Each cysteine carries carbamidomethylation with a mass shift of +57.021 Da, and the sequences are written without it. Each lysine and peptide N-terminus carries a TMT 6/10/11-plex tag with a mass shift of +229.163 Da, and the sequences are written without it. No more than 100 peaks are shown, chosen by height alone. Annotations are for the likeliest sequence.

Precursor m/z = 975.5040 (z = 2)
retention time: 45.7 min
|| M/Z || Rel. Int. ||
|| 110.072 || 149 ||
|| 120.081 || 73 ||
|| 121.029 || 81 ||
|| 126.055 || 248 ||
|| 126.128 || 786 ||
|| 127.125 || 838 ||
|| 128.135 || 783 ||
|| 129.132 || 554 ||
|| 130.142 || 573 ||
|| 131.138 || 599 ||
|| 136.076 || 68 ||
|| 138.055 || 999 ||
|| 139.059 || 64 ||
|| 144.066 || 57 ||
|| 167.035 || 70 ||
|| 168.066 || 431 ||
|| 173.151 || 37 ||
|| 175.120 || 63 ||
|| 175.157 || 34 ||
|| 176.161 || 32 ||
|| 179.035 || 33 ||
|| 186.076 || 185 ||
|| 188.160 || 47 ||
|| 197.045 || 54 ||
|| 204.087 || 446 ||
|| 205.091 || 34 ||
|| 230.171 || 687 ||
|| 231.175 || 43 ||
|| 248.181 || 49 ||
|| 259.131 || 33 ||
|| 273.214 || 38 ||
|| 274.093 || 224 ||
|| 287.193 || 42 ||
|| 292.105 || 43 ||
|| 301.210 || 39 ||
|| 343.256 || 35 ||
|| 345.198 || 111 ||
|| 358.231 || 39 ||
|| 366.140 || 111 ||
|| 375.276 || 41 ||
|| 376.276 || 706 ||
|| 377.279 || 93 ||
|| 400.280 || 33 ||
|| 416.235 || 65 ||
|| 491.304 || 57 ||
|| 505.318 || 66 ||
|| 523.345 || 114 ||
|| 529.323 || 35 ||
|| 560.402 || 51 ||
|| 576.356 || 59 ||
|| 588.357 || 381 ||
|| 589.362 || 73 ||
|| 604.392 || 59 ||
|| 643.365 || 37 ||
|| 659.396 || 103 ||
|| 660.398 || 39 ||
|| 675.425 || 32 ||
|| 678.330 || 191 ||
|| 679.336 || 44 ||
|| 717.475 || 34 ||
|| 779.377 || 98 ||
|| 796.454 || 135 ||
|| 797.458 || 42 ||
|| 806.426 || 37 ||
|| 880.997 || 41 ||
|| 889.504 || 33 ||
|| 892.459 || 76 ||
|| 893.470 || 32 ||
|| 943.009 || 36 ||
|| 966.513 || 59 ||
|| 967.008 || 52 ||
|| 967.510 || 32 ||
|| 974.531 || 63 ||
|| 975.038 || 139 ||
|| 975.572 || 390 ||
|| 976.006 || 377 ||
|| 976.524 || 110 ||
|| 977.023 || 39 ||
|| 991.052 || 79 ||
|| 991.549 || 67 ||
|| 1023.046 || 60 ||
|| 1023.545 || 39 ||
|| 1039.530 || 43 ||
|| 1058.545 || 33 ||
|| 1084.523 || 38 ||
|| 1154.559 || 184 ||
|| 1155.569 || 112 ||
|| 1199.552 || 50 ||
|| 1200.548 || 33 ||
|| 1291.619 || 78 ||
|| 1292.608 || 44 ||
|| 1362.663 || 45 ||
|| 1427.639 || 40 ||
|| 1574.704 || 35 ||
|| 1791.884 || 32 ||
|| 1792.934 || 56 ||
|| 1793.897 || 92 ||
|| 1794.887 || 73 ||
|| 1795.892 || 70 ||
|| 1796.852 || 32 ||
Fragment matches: 127.125 reporter, 126.128 reporter, 128.135 reporter, 376.276 y1, 230.171 cleaved tag, 131.138 reporter, 130.142 reporter, 129.132 reporter, 588.357 y3, 678.330 b4, 1154.559 b8, 110.072 Imm-H, 796.454 y5, 1155.569 b8 13C, 345.198 b1, 659.396 y4, 779.377 b5, 377.279 y1 13C, 1291.619 b9, 892.459 b6, 120.081 Imm-F, 589.362 y3 13C, 416.235 b2, 491.304 y2, 1362.663 b10, 679.336 b4 13C, 1039.530 b7, 231.175 cleaved tag 13C, 797.458 y5 13C, 660.398 y4 13C, 1058.545 y7, 893.470 b6 13C
Peptide matches:
  DAFDTLFDHAPDK (99%)
Mods: only the fixed ones | Chemical formula: C83[13C]8H134N18[15N]2O27 | Calculated monoisotopic mass: 1948.9936 Da | Mass error: -0.1 ppm | Bonds covered: 11 of 12 | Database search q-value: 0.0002 | Stretches of unproven order: F3-D4

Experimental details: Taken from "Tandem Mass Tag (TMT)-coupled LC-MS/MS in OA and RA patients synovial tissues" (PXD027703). Species sampled: Homo sapiens. Recorded for this sample: run type: fraction series; material: synovial tissue; mixed groups: rheumatoid arthritis pools and osteoarthritis pools; extract: high pH reversed-phase peptide fraction. Protease used: trypsin. Data were collected with HCD fragmentation on Q Exactive.